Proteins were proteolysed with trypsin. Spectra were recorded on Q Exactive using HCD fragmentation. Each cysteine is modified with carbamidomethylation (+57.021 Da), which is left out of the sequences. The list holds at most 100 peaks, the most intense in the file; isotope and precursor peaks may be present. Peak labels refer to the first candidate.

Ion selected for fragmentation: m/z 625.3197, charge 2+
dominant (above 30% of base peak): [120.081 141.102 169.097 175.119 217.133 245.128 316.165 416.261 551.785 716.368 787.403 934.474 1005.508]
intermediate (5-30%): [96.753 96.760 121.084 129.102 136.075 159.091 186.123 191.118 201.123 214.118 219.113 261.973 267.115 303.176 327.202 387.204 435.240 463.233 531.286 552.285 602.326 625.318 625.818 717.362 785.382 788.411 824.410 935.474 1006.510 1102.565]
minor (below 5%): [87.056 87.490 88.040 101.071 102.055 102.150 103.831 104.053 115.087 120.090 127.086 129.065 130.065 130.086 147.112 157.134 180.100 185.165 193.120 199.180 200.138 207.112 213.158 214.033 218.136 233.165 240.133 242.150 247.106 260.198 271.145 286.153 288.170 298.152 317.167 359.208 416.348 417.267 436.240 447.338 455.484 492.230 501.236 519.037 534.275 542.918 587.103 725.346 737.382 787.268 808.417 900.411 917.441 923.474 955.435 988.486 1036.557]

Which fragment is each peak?
* 175.119 = y1 +R
* 303.176 = y2 +Q
* 416.261 = y3 +I
* 531.286 = y4 +D
* 602.326 = y5 +A
* 716.368 = y6 +N
* 787.403 = y7 +A
* 934.474 = y8 +F
* 1005.508 = y9 +A
* 1102.565 = y10 +P
* 551.785 = y10++
* 245.128 = b2 +FP
* 316.165 = b3 +A
* 463.233 = b4 +F
* 534.275 = b5 +A
* 286.153 = y2-NH3
* 917.441 = y8-NH3
* 988.486 = y9-NH3
* 298.152 = b3-H2O
* 217.133 = a2
* 288.170 = a3
* 435.240 = a4
* 625.318 = prec++
* 141.102 = int(PA-CO)
* 169.097 = int(PA)
* 191.118 = int(AF-CO)
* 219.113 = int(AF)
* 242.150 = int(IQ)
* 387.204 = int(PAFA)
* 87.056 = immonium N
* 88.040 = immonium D
* 101.071 = immonium Q
* 120.081 = immonium F
* 121.084 = immonium F M+1
* 218.136 = a2 M+1
* 317.167 = b3 M+1
* 417.267 = y3 M+1
* 436.240 = a4 M+1
* 552.285 = y10++ M+1
* 625.818 = prec++ M+1
* 788.411 = y7 M+1
* 935.474 = y8 M+1
* 1006.510 = y9 M+1

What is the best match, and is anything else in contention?
FPAFANADIQR (very strong)

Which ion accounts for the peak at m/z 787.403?
The peak at m/z 787.403 is assigned to y7, which represents the last 7 residues (ANADIQR), charge 1+.

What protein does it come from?
Dimethylglycine dehydrogenase (TRIADDRAFT_54121, B3RR61, Trichoplax adhaerens), residues 378 to 388.

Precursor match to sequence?
m/z calculated: 625.3198. Resulting error: -0.2 ppm.

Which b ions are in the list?
b2, b3, b4 and b5.